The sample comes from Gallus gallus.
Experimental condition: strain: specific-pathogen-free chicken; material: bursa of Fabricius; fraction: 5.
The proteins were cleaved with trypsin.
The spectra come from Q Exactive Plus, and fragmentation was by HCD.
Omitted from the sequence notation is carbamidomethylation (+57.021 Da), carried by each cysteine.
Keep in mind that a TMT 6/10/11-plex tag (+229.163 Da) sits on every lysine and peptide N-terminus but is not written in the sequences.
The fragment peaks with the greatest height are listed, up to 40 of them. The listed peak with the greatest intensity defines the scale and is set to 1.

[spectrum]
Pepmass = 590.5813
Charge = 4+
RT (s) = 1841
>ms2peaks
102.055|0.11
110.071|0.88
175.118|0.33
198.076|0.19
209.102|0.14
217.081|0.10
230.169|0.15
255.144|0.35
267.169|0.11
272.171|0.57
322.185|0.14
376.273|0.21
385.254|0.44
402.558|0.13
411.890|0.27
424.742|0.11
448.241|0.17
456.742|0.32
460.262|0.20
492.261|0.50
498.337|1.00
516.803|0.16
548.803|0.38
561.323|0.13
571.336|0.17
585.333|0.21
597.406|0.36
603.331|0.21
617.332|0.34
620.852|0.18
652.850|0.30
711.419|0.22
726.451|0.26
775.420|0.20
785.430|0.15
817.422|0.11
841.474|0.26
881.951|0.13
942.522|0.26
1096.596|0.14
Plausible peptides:
* M[Oxidation]AIVDHALHALTDEVIIPR, probability 0.99
PTMs: oxidation on M1; Molecular formula: C102[13C]4H176N27[15N]O30S; Calculated mass: 2358.2932 Da; Explained intensity: 81%; Backbone bonds with an ion: 16 of 18; Stretches of unproven order: M1-A2, V4-D5
Peak labels:
498.337 → y4
110.071 → H immonium
272.171 → y2
492.261 → b7 2+
385.254 → y3
548.803 → b8 2+
597.406 → y5
255.144 → y2-NH3
617.332 → b9 2+
175.118 → y1
456.742 → b6 2+
652.850 → b10 2+
411.890 → b9 3+
942.522 → y8
726.451 → y6
841.474 → y7
711.419 → b5-CH4SO
775.420 → b5
448.241 → b2
230.169 → whole tag
209.102 → int HA
322.185 → int HAL
1096.596 → b8
561.323 → b3
881.951 → b14 2+
817.422 → b13 2+
102.055 → E immonium
217.081 → int TD